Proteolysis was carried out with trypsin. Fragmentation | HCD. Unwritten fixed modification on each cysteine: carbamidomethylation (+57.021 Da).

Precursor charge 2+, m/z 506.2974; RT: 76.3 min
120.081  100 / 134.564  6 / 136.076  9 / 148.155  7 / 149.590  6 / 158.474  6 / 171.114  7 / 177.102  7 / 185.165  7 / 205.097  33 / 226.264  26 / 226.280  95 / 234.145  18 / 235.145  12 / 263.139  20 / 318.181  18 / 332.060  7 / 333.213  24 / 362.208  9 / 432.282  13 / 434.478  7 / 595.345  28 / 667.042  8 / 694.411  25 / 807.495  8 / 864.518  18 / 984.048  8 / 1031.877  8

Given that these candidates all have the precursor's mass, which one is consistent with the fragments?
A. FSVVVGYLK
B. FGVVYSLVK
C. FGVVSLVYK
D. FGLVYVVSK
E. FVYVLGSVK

It's D: FGLVYVVSK.

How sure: 99%
Ions assigned: imm F 120.081, imm Y 136.076, internal GL 171.114, a2 177.102, b2 205.097, y2 234.145, internal VY-CO 235.145, internal VY 263.139, b3 318.181, y3 333.213, internal VYV 362.208, y4 432.282, y5 595.345, y6 694.411, y7 807.495, y8 864.518